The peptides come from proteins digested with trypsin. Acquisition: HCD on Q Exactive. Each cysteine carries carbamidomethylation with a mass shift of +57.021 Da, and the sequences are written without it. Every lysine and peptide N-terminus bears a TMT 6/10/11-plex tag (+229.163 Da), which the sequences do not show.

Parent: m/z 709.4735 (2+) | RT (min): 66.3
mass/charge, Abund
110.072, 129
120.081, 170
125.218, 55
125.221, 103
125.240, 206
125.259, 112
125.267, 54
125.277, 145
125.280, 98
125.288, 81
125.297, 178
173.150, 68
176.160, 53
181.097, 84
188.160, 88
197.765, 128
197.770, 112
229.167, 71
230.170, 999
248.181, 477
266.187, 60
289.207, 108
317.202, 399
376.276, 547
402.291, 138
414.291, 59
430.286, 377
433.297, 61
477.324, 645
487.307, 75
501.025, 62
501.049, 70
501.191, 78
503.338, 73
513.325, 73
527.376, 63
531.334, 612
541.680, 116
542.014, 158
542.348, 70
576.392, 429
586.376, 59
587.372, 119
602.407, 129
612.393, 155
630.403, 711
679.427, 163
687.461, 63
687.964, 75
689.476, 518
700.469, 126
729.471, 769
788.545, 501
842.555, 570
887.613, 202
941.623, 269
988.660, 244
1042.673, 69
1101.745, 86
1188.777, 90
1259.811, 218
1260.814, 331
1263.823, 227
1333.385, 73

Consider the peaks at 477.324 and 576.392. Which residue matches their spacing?
The residue matching the gap of 99.068 is valine (V), residue mass 99.068.

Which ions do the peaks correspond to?
| m/z | ion |
|---|---|
| 376.276 | y1 |
| 477.324 | y2 |
| 576.392 | y3 |
| 689.476 | y4 |
| 788.545 | y5 |
| 887.613 | y6 |
| 988.660 | y7 |
| 1101.745 | y8 |
| 317.202 | b1 |
| 430.286 | b2 |
| 531.334 | b3 |
| 630.403 | b4 |
| 729.471 | b5 |
| 842.555 | b6 |
| 941.623 | b7 |
| 1042.673 | b8 |
| 513.325 | b3-H2O |
| 612.393 | b4-H2O |
| 289.207 | a1 |
| 402.291 | a2 |
| 503.338 | a3 |
| 602.407 | a4 |
| 700.469 | prec-H2O^2+ |
| 230.170 | intact tag |

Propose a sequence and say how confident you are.
SLTVVLVTK
Match probability: 0.99

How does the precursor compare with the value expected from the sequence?
The calculated m/z comes out at 709.4733, for an error of +0.2 ppm.

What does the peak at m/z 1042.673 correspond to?
Peak at m/z 1042.673, assigned b8: the first 8 residues (SLTVVLVT), charge 1+.

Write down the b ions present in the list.
b1, b2, b3, b4, b5, b6, b7 and b8.

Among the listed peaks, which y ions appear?
y1, y2, y3, y4, y5, y6, y7 and y8.